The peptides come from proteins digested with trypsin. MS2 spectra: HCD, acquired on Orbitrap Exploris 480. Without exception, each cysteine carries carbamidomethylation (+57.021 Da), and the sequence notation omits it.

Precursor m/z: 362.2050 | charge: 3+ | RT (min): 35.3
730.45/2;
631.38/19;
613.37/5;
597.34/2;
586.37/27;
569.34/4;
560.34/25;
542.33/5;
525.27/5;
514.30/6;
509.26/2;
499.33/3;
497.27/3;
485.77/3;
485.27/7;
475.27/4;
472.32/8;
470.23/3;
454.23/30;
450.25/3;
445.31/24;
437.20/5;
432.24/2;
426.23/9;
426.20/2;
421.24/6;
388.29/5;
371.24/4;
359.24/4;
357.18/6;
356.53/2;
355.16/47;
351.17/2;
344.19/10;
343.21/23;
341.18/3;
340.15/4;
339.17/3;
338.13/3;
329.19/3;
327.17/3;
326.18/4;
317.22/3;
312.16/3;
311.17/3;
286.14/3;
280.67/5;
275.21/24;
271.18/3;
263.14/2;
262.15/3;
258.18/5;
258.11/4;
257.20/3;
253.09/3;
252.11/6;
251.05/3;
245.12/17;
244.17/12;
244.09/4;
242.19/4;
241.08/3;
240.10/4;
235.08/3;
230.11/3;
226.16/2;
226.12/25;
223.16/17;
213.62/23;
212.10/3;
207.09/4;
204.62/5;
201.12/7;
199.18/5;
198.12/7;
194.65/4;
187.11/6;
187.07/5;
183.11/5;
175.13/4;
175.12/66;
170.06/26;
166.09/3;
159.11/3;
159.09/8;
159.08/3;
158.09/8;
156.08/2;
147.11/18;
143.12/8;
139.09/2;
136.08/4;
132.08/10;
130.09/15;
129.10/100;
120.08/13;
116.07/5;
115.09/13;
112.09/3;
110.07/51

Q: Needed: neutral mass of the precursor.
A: The m/z less the proton mass (1.00728), all multiplied by 3, is 1083.593 Da.

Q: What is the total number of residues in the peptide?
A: Its length is 10 residues.

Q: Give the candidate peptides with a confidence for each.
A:
#1 PQEVADGLKK (99%)

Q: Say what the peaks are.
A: 129.10 [y1-H2O]; 130.09 [y1-NH3]; 147.11 [y1]; 194.65 [y3(2+)]; 198.12 [a2]; 223.16 [y4(2+)]; 226.12 [b2]; 244.09 [ADG internal]; 257.20 [y2-H2O]; 258.18 [y2-NH3]; 275.21 [y2]; 280.67 [y5(2+)]; 286.14 [VAD internal]; 327.17 [a3]; 338.13 [b3-NH3]; 339.17 [QEV-H2O internal]; 355.16 [b3]; 356.53 [parent-NH3(3+)]; 357.18 [QEV internal]; 388.29 [y3]; 421.24 [y8-H2O(2+)]; 426.23 [a4]; 437.20 [b4-NH3]; 445.31 [y4]; 454.23 [b4]; 485.27 [y9-H2O(2+)]; 485.77 [y9-NH3(2+)]; 497.27 [a5]; 525.27 [b5]; 542.33 [y5-H2O]; 560.34 [y5]; 613.37 [y6-H2O]; 631.38 [y6]; 730.45 [y7]

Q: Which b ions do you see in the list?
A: b2, b3, b4 and b5.